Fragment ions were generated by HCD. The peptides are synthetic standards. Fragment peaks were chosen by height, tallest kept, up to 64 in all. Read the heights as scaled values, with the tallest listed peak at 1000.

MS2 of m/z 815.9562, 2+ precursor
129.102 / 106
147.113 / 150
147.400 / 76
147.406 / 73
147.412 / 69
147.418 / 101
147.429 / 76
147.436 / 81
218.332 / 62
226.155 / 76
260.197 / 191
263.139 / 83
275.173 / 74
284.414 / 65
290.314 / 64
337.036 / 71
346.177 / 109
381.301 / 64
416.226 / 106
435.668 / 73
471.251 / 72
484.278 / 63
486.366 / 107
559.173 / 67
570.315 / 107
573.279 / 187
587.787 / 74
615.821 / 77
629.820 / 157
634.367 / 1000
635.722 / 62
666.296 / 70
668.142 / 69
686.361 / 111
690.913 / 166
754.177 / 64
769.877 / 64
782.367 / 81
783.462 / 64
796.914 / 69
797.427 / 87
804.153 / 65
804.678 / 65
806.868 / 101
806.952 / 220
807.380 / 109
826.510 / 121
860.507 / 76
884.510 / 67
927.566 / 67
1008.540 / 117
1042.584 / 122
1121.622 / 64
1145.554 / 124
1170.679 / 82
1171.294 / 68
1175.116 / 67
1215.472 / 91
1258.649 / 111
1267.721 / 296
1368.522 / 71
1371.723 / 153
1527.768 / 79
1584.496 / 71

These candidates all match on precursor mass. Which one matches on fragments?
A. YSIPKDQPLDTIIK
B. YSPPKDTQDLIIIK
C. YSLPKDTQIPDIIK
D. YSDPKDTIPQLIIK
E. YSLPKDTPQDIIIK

Selected: E, YSLPKDTPQDIIIK.

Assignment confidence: 0.99
Annotated peaks: 634.367 (y11^2), 1267.721 (y11), 806.952 (parent-H2O^2), 260.197 (y2), 573.279 (b10^2), 690.913 (y12^2), 629.820 (b11^2), 1371.723 (b12), 147.113 (y1), 1145.554 (b10), 1042.584 (y9), 826.510 (y7), 686.361 (b12^2), 1258.649 (b11), 346.177 (b3-H2O), 486.366 (y4), 129.102 (y1-H2O), 1170.679 (y10), 226.155 (int. PK), 927.566 (y8)